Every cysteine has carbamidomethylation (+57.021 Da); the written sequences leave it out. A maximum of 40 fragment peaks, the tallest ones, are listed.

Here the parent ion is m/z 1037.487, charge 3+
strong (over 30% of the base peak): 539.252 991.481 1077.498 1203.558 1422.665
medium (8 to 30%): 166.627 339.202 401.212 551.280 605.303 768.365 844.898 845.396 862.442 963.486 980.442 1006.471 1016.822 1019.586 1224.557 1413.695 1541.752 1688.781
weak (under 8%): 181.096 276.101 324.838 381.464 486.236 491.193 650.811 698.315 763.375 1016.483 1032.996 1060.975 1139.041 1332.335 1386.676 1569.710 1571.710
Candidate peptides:
1. RYLGDASVEPDPLQM(ox)PTFPPDYGFPER, probability 0.99
Backbone bonds with an ion: 14 of 26
Organism: Homo sapiens
Precursor neutral mass: 3109.439 Da
Assigned peaks: 276.101 = int(QM(ox)); 339.202 = int(PLQ); 401.212 = y3; 486.236 = int(PLQM(ox)); 539.252 = y9²⁺; 551.280 = int(PDPLQ); 605.303 = b5; 650.811 = b12²⁺; 698.315 = int(PDPLQM(ox)); 763.375 = b7; 768.365 = y6; 844.898 = b15²⁺; 845.396 = b15²⁺ 13C; 862.442 = b8; 963.486 = a9; 980.442 = y8; 991.481 = b9; 1077.498 = y9; 1203.558 = b11; 1224.557 = y10; 1413.695 = b13; 1422.665 = y12; 1541.752 = b14; 1569.710 = y13; 1688.781 = b15

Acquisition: In terms of species, the sample is from Homo sapiens. Sample conditions: clinical group: histologically normal; time: fetal; material: heart; extract: SDS-PAGE gel protein fractionation; method: gel fractionation, LTQ Orbitrap Velos; fraction: 24. The proteins underwent trypsin digestion. Fragmentation: HCD.